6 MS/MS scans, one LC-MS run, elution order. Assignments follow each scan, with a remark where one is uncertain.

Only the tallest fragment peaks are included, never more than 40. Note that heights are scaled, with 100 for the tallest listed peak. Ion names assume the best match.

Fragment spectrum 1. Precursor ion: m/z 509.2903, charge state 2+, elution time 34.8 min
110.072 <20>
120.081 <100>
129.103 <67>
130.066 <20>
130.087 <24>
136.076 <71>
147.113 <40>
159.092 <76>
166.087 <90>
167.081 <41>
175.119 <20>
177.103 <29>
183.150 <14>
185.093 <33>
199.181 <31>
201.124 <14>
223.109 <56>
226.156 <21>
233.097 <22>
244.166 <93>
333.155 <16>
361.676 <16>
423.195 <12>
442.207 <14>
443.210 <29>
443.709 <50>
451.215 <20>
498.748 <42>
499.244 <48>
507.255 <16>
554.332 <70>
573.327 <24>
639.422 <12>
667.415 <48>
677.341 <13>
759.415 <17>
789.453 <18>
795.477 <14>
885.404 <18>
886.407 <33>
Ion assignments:
y1 +F 166.087
y2 +G 223.109
b2 +KP 226.156
b6 554.332
b7 +I 667.415
b8 +Q 795.477
y3-18 333.155
a7 639.422
immonium F 120.081
Leading candidate: KPSVAAIQGF
Confidence: 0.99
Next best: none found
Mods: none | Calculated mass: 1016.5655 Da | Backbone bonds with an ion: 5 of 9 | Residues the ladder does not order: K1-P2, S3-A6

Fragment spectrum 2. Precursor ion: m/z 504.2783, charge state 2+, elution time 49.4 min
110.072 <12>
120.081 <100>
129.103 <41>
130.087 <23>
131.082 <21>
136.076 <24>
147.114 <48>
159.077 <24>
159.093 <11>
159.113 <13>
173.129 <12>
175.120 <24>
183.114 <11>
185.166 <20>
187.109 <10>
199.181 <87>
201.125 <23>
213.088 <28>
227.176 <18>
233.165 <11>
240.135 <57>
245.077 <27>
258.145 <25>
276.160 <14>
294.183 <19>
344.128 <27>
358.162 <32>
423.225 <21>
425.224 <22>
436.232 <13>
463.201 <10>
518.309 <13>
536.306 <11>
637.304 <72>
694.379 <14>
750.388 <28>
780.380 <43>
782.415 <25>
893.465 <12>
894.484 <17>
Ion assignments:
y1 +K 147.114
y3 +FE 423.225
y4 +L 536.306
y6 +DE 780.380
y7 +I 893.465
b2 +LI 227.176
y1-18 129.103
y1-17 130.087
y2-18 258.145
a2 199.181
IDE internal 358.162
immonium F 120.081
Leading candidate: LIDELFEK with an M+1 precursor
Confidence: 0.99
Next best: none found
Mods: none | Calculated mass: 1005.5383 Da | Backbone bonds with an ion: 5 of 7 | Residues the ladder does not order: D3-E4, F6-E7

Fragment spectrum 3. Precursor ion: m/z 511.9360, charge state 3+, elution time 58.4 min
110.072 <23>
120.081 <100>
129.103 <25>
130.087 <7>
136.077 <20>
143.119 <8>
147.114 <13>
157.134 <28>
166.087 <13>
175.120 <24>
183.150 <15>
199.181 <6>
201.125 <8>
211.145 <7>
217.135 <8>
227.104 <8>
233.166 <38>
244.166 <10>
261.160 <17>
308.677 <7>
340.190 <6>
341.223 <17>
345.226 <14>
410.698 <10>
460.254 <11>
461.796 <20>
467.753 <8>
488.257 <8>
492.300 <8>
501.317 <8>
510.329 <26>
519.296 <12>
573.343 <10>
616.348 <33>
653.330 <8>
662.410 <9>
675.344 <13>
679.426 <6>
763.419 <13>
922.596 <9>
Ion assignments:
y1 +R 175.120
y3 +AV 345.226
y4 +D 460.254
y5 +L 573.343
y12^2 675.344
y13^3 +I 488.257
a2 157.134
Leading candidate: AINATEPLLLDAVR, carrying a calcium ion in place of two protons (+37.947 Da) at an undetermined site
Confidence: 0.40
Next best: none found

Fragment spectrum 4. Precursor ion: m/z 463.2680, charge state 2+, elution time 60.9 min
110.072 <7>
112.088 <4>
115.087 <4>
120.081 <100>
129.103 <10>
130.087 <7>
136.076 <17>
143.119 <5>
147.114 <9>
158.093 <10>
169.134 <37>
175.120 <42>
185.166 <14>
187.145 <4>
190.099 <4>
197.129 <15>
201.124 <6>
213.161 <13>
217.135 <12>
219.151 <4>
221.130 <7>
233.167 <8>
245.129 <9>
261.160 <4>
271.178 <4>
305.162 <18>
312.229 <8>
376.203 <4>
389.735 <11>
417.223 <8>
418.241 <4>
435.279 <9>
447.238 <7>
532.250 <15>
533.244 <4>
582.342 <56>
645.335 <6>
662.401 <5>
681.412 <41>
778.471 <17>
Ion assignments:
y1 +R 175.120
y3 +FI 435.279
y4 +F 582.342
y5 +V 681.412
y6 +P 778.471
y6^2 389.735
b2 +FP 245.129
y1-17 158.093
y2-17 271.178
y3-17 418.241
a2 217.135
PV-28 internal 169.134
PV internal 197.129
FI-28 internal 233.167
FI internal 261.160
immonium R-17 112.088
immonium F 120.081
Leading candidate: FPVFFIR
Confidence: 0.99
Next best: none found
Mods: none | Calculated mass: 924.5222 Da | Backbone bonds with an ion: 5 of 6 | Residues the ladder does not order: F5-I6

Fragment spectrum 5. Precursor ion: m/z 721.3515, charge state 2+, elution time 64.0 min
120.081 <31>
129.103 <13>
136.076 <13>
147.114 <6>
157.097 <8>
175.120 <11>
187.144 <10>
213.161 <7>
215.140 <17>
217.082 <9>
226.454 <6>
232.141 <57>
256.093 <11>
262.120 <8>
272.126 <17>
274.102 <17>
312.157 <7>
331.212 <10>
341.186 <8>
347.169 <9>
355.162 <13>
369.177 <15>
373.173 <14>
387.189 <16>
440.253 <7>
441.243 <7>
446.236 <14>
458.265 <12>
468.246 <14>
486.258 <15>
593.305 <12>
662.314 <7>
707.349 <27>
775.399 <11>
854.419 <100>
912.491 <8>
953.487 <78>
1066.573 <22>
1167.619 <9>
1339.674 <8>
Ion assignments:
y1 +R 175.120
y3 +GV 331.212
y4 +N[+0.9840] 446.236
y6 +TD 662.314
y7 +L 775.399
immonium F 120.081
Leading candidate: FGSFDILTDN[+0.9840]GVR
Confidence: 0.85
Next best: none found
Mods: deamidation on N10 | Calculated mass: 1440.6885 Da | Backbone bonds with an ion: 5 of 12 | Residues the ladder does not order: F1-I6, T8-D9, G11-V12

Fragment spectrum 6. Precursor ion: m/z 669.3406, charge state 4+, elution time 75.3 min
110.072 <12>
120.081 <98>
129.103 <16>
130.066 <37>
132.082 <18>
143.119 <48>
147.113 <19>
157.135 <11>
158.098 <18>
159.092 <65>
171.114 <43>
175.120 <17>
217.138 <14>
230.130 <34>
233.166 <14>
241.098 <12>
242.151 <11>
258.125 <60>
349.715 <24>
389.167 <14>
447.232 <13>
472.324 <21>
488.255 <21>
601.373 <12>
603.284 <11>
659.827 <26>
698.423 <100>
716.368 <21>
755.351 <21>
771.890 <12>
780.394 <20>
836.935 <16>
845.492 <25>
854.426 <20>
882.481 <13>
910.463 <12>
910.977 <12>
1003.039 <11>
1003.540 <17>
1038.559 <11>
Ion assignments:
y1 +R 175.120
y4 +SQG 447.232
y9^2 488.255
y11^2 +DD 603.284
y12^2 +L 659.827
y13^2 +I 716.368
y14^2 +Q 780.394
y15^2 +L 836.935
y16^2 +F 910.463
b7 755.351
b8 +V 854.426
y14-17^2 771.890
immonium H 110.072
immonium F 120.081
Leading candidate: AHADVFNVFLQILDDGRVTDSQGR with an M+1 precursor
Confidence: 0.90
Next best: none found
Mods: none | Calculated mass: 2672.3307 Da | Backbone bonds with an ion: 10 of 23 | Residues the ladder does not order: A1-N7, G16-D20, S21-G23

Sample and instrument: The digest was prepared with trypsin. Fragmentation used: HCD.